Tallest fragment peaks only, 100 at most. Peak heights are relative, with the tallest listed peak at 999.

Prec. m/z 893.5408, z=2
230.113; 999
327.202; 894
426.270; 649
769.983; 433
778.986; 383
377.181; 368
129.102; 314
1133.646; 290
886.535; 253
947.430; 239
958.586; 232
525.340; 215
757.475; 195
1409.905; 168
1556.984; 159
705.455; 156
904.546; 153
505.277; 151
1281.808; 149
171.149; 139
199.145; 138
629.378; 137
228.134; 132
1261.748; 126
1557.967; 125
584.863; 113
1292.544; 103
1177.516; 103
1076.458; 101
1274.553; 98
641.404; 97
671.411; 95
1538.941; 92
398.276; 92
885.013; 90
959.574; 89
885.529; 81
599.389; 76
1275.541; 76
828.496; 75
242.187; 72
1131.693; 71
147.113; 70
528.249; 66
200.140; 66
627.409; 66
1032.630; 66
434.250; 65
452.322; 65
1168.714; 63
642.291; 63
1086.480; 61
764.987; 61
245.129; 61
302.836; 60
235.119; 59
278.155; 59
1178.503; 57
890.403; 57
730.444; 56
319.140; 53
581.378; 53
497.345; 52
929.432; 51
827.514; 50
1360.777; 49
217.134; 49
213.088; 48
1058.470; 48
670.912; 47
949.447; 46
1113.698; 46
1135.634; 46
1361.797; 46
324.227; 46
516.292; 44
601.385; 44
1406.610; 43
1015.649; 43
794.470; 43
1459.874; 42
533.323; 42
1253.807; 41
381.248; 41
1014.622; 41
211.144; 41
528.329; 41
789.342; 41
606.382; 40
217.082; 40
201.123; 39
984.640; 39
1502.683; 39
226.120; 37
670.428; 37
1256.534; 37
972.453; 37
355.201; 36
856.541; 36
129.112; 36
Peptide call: VVQVVKPHAPLIKFPN
Probability: 99%
Mods: none
Calculated monoisotopic mass: 1785.0665 Da
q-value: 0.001
Observed mass: 1785.067 Da
Order not shown by the fragments: P7-A9
What each peak is: a2 at 171.149; b2 at 199.145; int VQ-CO at 200.140; int PL at 211.144; y2-NH3 at 213.088; int FP-CO at 217.134; int VQ at 228.134; y2 at 230.113; int PH at 235.119; int IK at 242.187; int FP at 245.129; int PLI at 324.227; b3 at 327.202; y3 at 377.181; a4 at 398.276; b4 at 426.270; int KPHA at 434.250; int PLIK at 452.322; a5 at 497.345; y4 at 505.277; int PHAPL at 516.292; b5 at 525.340; b10^2+ at 528.329; b11^2+ at 584.863; int PLIKF at 599.389; int PHAPLI at 629.378; b12^2+ at 641.404; b13^2+ at 705.455; y13^2+ at 730.444; b14-H2O^2+ at 769.983; b14^2+ at 778.986; y14^2+ at 794.470; b15^2+ at 827.514; y7 at 828.496; b9 at 958.586; y10 at 1133.646; b11 at 1168.714; a12 at 1253.807; y11 at 1261.748; b12 at 1281.808; b13 at 1409.905; y13 at 1459.874; b14-H2O at 1538.941; b14 at 1556.984

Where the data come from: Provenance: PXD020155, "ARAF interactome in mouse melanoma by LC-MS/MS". Species of origin: Mus musculus. Digestion of the proteins employed trypsin. Which instrument and fragmentation? Q Exactive HF-X and HCD.